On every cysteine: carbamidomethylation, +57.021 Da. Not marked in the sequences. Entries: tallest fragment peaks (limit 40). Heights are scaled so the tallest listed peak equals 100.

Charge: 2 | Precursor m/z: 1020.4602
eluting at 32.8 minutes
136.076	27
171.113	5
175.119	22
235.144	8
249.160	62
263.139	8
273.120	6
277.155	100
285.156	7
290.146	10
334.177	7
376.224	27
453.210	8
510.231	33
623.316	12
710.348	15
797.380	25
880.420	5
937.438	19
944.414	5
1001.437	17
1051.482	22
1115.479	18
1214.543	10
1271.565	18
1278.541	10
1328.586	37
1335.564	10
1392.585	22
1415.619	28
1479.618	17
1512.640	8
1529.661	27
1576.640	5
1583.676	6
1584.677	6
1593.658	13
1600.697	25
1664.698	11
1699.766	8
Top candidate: IYVANSGGYNGM(ox)SSLGYDR (0.99)
Mods: oxidation on M12; Chemical formula: C87H130N24O31S; Calculated mass: 2038.9055 Da; Intensity explained: 97%; Cleavages seen: 17 of 18; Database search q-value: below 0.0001
What each peak is: 136.076 -> imm(Y) | 171.113 -> internal-VA | 175.119 -> y1 | 235.144 -> internal-YV-CO | 249.160 -> a2 | 263.139 -> internal-YV | 273.120 -> y2-NH3 | 277.155 -> b2 | 285.156 -> internal-VAN | 290.146 -> y2 | 334.177 -> internal-YVA | 376.224 -> b3 | 453.210 -> y3 | 510.231 -> y4 | 623.316 -> y5 | 710.348 -> y6 | 797.380 -> y7 | 880.420 -> y8-CH4SO | 937.438 -> y9-CH4SO | 944.414 -> y8 | 1001.437 -> y9 | 1051.482 -> y10-CH4SO | 1115.479 -> y10 | 1214.543 -> y11-CH4SO | 1271.565 -> y12-CH4SO | 1278.541 -> y11 | 1328.586 -> y13-CH4SO | 1335.564 -> y12 | 1392.585 -> y13 | 1415.619 -> y14-CH4SO | 1479.618 -> y14 | 1529.661 -> y15-CH4SO | 1576.640 -> y15-NH3 | 1593.658 -> y15 | 1600.697 -> y16-CH4SO | 1664.698 -> y16 | 1699.766 -> y17-CH4SO

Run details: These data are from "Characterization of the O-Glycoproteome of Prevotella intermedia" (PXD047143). organism=Prevotella intermedia ATCC 25611 = DSM 20706. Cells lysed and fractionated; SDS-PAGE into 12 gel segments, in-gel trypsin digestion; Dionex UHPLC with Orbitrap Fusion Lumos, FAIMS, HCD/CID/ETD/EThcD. Conditions of this sample: strain: ATCC 25611. The enzyme used for digestion was trypsin. Measured on Orbitrap Fusion Lumos.